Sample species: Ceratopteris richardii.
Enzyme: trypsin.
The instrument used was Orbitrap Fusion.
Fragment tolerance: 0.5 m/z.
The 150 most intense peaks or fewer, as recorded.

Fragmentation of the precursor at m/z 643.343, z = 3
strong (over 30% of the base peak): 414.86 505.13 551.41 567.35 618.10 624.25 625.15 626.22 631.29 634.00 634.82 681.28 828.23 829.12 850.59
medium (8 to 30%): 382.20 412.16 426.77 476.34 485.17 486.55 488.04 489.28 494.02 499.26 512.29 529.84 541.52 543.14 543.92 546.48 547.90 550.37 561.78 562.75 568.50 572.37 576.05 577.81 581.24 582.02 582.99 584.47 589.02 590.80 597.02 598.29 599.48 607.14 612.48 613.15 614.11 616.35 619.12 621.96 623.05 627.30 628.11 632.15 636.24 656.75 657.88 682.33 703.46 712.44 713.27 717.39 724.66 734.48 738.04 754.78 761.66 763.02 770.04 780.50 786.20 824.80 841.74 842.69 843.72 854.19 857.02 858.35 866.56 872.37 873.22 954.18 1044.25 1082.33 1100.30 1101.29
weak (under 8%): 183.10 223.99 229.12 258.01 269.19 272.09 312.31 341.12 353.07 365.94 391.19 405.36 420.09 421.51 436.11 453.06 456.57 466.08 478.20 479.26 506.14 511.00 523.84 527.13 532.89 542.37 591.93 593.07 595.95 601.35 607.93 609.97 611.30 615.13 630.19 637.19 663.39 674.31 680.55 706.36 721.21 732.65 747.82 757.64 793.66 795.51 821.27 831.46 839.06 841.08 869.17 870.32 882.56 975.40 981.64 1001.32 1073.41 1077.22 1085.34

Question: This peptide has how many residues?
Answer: It contains 17 residues.

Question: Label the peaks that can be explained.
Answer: 414.86: y7(2+), 488.04: y8(2+) or y4-NH3, 505.13: y4, 506.14: y4+i, 618.10: y5, 619.12: y5+i, 624.25: y11(2+), 681.28: b6 or y12(2+), 712.44: b13(2+), 770.04: b14(2+), 828.23: y7, 829.12: y7+i, 850.59: y15(2+), 975.40: y8, 1100.30: b10, 1101.29: b10+i

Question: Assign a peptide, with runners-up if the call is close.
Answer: EVPELLSANFPILDTNR (99%)